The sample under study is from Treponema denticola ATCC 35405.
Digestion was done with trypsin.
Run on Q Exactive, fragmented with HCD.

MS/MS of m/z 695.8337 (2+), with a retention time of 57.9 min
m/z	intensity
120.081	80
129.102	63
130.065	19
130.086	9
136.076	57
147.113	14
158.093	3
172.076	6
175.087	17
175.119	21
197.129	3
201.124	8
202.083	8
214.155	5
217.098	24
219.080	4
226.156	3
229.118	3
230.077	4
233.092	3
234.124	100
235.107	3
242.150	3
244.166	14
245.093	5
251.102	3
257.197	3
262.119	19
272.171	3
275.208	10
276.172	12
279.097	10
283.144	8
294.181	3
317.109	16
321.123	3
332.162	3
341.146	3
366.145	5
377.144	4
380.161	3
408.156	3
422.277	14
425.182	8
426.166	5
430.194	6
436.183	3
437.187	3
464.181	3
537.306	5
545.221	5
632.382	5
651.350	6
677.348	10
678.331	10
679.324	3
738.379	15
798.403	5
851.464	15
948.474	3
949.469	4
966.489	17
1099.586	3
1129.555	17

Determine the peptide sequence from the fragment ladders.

The 2+ precursor ion, m/z 695.8337, has neutral mass 1389.653 Da.

We read the y series from the C-terminus, starting from water plus a proton (19.018):
y1 147.113: +128.095 = K
y2 275.208: +128.095 = K
y3 422.277: +147.069 = F
y4 537.306: +115.029 = D
y5 651.350: +114.044 = N
y6 738.379: +87.029 = S
y7 851.464: +113.085 = L/I
y8 966.489: +115.025 = D
y9 1129.555: +163.066 = Y
What is left from the last y ion to MH+: 261.11 = a gap, perhaps F + N

From the N-terminus, the b series, with one proton (1.007) as its origin:
b2 262.119: +261.112 = a gap, perhaps F + N
b3 425.182: +163.063 = Y

Sequence with mass gaps: (261.112 Da)YDLSNDFKK. Any L could be I.

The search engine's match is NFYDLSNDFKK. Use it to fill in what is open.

261.112 = NF (calculated 261.111)
The whole peptide comes to 1389.656 Da, against 1389.653 measured.

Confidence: high
Fragment annotation:
| m/z | ion |
|---|---|
| 120.081 | Imm-F |
| 129.102 | y1-H2O |
| 130.086 | y1-NH3 |
| 136.076 | Imm-Y |
| 147.113 | y1 |
| 201.124 | int LS |
| 202.083 | int SN |
| 229.118 | int DL |
| 230.077 | int ND |
| 234.124 | a2 |
| 245.093 | b2-NH3 |
| 251.102 | int YD-CO |
| 257.197 | y2-H2O |
| 262.119 | b2 |
| 275.208 | y2 |
| 276.172 | int FK |
| 279.097 | int YD |
| 317.109 | int SND |
| 377.144 | int NDF |
| 408.156 | b3-NH3 |
| 422.277 | y3 |
| 425.182 | b3 |
| 426.166 | int FYD |
| 430.194 | int DLSN |
| 464.181 | int SNDF |
| 537.306 | y4 |
| 651.350 | y5 |
| 738.379 | y6 |
| 851.464 | y7 |
| 948.474 | y8-H2O |
| 949.469 | y8-NH3 |
| 966.489 | y8 |
| 1129.555 | y9 |